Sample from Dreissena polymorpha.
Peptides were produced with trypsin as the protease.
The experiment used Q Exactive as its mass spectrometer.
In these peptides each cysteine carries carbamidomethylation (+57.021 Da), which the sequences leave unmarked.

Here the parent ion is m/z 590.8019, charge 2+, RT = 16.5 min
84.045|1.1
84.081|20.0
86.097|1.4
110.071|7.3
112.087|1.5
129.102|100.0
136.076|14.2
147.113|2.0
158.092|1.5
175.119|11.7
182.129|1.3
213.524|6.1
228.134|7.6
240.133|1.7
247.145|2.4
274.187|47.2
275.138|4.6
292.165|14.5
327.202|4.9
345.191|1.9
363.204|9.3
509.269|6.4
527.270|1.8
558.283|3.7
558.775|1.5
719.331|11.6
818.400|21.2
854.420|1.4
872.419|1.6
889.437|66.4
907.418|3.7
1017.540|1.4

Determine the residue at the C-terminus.
Arginine, symbol R.

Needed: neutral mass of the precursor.
First m/z − 1.00728, then × 2: 1179.589 Da.

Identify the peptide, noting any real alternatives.
YKAVENSDVR (0.99)

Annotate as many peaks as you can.
- 889.437: y8
- 274.187: y2
- 818.400: y7
- 84.081: immonium K-NH3
- 292.165: b2
- 136.076: immonium Y
- 175.119: y1
- 719.331: y6
- 363.204: b3
- 509.269: y9^2+
- 275.138: b2-NH3
- 907.418: b8
- 345.191: b3-H2O
- 158.092: y1-NH3
- 112.087: immonium R-NH3
- 1017.540: y9
- 84.045: immonium E-H2O

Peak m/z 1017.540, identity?
The peak at m/z 1017.540 is y9: the last 9 residues (KAVENSDVR), charge 1+.

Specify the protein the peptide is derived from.
Integrin alpha third immunoglobulin-like domain-containing protein (DPMN_191444, A0A9D3Y2B4), residues 165 to 174.

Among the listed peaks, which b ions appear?
b2, b3 and b8.

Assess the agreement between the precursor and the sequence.
Computed m/z 590.8015, giving +0.7 ppm error.